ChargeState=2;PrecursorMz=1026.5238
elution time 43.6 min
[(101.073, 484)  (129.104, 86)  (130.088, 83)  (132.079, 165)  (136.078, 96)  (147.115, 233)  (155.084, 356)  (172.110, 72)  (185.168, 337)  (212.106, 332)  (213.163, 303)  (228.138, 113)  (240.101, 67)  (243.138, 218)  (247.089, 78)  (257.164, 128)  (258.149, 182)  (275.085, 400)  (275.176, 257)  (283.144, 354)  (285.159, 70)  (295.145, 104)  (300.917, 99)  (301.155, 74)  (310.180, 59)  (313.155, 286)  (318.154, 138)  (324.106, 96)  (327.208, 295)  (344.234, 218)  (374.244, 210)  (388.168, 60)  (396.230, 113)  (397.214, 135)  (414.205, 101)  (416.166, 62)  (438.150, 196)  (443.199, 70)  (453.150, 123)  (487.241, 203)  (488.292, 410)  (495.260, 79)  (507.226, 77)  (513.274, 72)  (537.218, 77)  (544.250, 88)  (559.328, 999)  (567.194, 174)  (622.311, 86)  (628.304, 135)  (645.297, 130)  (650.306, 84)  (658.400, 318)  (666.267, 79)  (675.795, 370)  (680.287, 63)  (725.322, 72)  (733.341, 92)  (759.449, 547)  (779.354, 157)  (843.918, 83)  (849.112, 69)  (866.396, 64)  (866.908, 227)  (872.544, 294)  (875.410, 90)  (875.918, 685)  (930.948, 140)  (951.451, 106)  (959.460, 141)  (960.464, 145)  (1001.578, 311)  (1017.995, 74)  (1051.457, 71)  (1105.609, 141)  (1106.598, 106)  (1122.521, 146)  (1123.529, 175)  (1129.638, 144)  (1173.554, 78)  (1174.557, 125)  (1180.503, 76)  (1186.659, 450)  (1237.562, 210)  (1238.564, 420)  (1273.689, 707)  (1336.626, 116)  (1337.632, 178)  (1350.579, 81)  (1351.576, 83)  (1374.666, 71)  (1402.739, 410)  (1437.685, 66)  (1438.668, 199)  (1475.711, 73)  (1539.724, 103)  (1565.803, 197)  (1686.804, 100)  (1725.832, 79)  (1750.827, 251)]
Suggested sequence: VINC(+57.02)YESGQELTVANVQK
Est. probability: 99%
Elemental formula: C87H142N24O31S
Calculated mass: 2050.9994 Da
Mass error: +16.4 ppm
Share of listed intensity explained: 47%
Backbone bonds with an ion: 16 of 17
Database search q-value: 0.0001
Order not fixed by the main ion series: V1-I2
Labelled peaks: y1 = 147.115, y2 = 275.176, y3 = 374.244, y4 = 488.292, y5 = 559.328, y6 = 658.400, y7 = 759.449, y9 = 1001.578, y10 = 1129.638, y11 = 1186.659, y12 = 1273.689, y13 = 1402.739, y14 = 1565.803, y15 = 1725.832, b2 = 213.163, b3 = 327.208, b4 = 487.241, b5 = 650.306, b6 = 779.354, b10 = 1180.503, y1-H2O = 129.104, y1-NH3 = 130.088, y2-H2O = 257.164, y2-NH3 = 258.149, b3-NH3 = 310.180, b13-H2O = 1475.711, a2 = 185.168, a5 = 622.311, int. VAN = 285.159, int. INC(+57.02) = 388.168, int. NC(+57.02)Y = 438.150, int. C(+57.02)YE = 453.150, int. NC(+57.02)YE = 567.194, imm. Q = 101.073, imm. Y = 136.078
Likely co-fragmented peptide: ATQPNTTVDYSNLTM(+15.99)SYK/2 at m/z 1025.49, with b3 = 301.155, y3 = 397.214, y4 = 544.250, y5 = 645.297, y8 = 959.460, y10 = 1237.562, y11 = 1336.626, y12 = 1437.685

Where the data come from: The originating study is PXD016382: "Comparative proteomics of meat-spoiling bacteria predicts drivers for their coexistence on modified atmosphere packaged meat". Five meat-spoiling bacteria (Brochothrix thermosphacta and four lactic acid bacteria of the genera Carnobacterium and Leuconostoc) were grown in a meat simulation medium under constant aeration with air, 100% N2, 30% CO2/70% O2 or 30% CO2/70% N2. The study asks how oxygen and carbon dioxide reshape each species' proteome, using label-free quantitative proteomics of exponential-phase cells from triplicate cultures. The sample: material: bacterial cells; medium: meat simulation medium; time: exponential growth phase. Proteins were proteolysed with trypsin. Mass spectrometer: Q Exactive HF-X. Fragmentation method: HCD.